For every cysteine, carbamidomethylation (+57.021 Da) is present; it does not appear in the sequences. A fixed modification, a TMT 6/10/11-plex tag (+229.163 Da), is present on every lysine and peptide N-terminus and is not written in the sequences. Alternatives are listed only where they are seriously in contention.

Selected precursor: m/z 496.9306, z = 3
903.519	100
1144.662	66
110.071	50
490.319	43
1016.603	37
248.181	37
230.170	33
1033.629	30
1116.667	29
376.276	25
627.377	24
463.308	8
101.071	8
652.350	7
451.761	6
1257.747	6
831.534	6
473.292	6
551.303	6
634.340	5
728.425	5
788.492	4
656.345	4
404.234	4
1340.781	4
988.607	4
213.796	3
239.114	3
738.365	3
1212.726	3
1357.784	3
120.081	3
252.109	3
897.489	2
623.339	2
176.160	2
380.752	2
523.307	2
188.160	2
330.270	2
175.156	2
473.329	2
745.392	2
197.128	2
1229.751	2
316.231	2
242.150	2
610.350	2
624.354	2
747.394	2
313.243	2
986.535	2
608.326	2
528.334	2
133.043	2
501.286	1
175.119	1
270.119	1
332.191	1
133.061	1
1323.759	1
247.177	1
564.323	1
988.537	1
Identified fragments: immonium F 120.081, immonium C(cam) 133.043, whole tag 230.170, y(1)+ 376.276, b(2)+ 404.234, y(2)+ 463.308, a(3)+ 523.307, b(3)+ 551.303, y(3)+ 623.339, a(4)+ 624.354, b(4)-H2O+ 634.340, b(4)+ 652.350, y(4)+ 738.365
Rank 1: SSFTVDCSK - probable, 90%
Mods: only the fixed ones
Elemental formula: C58[13C]8H107N13[15N]2O21S
Precursor error: +0.3 ppm
Source protein: Filamin-A (FLNA, P21333)
Protein positions: 2576-2584
Observed mass: 1487.770 Da
Residues the ladder does not order: S1-S2

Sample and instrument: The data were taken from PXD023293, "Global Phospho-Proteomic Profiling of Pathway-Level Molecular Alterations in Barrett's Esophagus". The sample originates from Homo sapiens. Sample details: material: esophageal biopsy; multiplexed: Barrett's esophagus, paired adjacent normal and non-Barrett's control biopsies. Proteolysis was carried out with trypsin. Data acquired on Q Exactive HF-X. Fragment m/z values are singly charged equivalents where a charge could be assigned, and as recorded otherwise.